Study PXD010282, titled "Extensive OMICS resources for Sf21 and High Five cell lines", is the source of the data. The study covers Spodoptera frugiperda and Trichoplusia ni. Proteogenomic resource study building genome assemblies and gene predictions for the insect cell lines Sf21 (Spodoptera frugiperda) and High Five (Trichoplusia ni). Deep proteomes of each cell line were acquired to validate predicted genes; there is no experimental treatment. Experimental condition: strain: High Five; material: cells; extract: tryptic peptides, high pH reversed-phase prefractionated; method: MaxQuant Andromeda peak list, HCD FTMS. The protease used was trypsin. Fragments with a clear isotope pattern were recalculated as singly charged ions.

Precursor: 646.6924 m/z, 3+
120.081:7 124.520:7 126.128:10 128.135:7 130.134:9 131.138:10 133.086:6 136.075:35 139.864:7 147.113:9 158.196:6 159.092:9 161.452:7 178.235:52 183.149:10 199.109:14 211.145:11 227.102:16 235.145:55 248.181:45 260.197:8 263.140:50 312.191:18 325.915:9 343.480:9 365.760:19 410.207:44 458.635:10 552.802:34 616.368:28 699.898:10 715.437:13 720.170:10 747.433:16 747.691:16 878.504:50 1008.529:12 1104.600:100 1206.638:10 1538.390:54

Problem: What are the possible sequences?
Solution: VYFLPITPEYVEQVIK (99%)

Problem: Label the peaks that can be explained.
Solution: 1104.600 [y9] | 235.145 [a2] | 878.504 [y7] | 263.140 [b2] | 410.207 [b3] | 136.075 [imm Y] | 552.802 [y9^2] | 616.368 [y5] | 312.191 [int(PIT)] | 227.102 [int(PE)] | 199.109 [int(TP)] | 715.437 [y6] | 211.145 [int(LP)] | 183.149 [int(LP-CO)] | 147.113 [y1] | 260.197 [y2] | 120.081 [imm F]